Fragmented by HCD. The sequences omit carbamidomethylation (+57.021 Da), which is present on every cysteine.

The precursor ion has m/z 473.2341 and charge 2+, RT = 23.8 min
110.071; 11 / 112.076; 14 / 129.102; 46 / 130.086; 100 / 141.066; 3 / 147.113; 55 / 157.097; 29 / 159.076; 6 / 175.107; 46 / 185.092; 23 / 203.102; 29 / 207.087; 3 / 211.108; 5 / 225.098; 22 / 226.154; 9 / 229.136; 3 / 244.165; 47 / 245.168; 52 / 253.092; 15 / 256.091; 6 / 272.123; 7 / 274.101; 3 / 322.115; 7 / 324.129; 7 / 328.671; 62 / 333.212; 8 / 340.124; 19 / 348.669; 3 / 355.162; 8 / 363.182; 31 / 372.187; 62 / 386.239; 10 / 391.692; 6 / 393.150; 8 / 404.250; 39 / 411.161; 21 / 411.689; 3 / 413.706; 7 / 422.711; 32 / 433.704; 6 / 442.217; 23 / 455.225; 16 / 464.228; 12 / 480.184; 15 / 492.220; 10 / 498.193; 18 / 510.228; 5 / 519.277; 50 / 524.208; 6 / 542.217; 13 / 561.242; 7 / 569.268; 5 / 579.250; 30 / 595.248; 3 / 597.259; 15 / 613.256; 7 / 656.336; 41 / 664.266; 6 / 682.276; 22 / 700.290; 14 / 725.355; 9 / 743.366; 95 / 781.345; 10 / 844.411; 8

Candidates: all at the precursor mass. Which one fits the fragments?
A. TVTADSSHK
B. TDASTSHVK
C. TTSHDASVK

TTSHDASVK, choice C.

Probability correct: 0.99
Peak assignments: 130.086 = y1-NH3, 743.366 = y7, 328.671 = y6^2, 372.187 = y7^2, 147.113 = y1, 519.277 = y5, 175.107 = a2, 129.102 = y1-H2O, 656.336 = y6, 404.250 = y4, 422.711 = y8^2, 363.182 = y7-H2O^2, 203.102 = b2, 185.092 = b2-H2O, 225.098 = int. SH, 682.276 = b7-H2O, 411.161 = int. SHDA, 340.124 = int. SHD, 253.092 = int. HD, 700.290 = b7, 542.217 = b5, 464.228 = prec-H2O^2, 110.071 = imm(H), 781.345 = b8-H2O, 386.239 = y4-H2O, 725.355 = y7-H2O, 333.212 = y3, 844.411 = y8, 322.115 = int. SHD-H2O, 613.256 = b6, 272.123 = b3-H2O, 413.706 = y8-H2O^2, 324.129 = int. HDA, 524.208 = b5-H2O, 256.091 = int. DAS-H2O, 159.076 = int. AS, 141.066 = int. AS-H2O, 595.248 = b6-H2O, 274.101 = int. DAS, 207.087 = int. SH-H2O